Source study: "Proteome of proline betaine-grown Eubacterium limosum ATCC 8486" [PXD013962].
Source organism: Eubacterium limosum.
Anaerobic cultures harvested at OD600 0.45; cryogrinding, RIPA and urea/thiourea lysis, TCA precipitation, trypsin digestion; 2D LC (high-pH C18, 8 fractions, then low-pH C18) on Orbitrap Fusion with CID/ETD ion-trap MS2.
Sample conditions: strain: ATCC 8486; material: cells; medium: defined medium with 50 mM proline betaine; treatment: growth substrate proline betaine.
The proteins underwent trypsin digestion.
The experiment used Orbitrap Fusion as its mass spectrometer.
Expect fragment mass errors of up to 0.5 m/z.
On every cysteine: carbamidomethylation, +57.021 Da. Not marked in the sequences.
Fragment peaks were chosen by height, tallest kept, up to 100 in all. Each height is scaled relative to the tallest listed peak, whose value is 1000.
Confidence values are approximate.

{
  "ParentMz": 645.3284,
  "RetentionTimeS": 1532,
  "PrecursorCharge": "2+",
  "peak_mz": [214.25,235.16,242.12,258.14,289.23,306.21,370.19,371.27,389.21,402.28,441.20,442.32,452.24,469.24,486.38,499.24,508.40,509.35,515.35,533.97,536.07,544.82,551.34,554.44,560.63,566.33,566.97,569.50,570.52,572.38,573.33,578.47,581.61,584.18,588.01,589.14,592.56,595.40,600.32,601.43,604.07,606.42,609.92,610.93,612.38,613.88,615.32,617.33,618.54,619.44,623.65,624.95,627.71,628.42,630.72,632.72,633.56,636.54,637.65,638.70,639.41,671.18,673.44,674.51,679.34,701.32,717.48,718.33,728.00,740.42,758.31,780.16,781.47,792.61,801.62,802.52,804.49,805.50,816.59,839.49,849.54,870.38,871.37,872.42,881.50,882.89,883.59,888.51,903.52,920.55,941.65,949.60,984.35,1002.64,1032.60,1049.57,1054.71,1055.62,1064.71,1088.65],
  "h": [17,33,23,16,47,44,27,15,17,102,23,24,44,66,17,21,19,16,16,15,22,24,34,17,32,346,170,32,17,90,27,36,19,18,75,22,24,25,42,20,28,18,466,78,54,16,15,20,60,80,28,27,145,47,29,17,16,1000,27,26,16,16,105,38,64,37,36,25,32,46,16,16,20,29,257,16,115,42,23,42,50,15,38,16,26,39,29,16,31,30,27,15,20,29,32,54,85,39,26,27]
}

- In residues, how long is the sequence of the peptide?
  Residue count: 11.

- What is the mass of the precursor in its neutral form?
  From (m/z − 1.00728) × 2 we get 1288.642 Da.

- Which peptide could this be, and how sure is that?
  1) QEEVMTGIINR: 0.99

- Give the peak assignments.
  y2 +NR 289.23; y3 +I 402.28; y5 +GI 572.38; y6 +T 673.44; y7 +M 804.49; y8 +V 903.52; y9 +E 1032.60; b3-NH3 370.19; b4-NH3 469.24; b5-NH3 600.32; b6-NH3 701.32; b8-NH3 871.37; prec-H2O++ 636.54; y5 isotope 573.33; b5-NH3 isotope 601.43; y6 isotope 674.51; y7 isotope 805.50; b8-NH3 isotope 872.42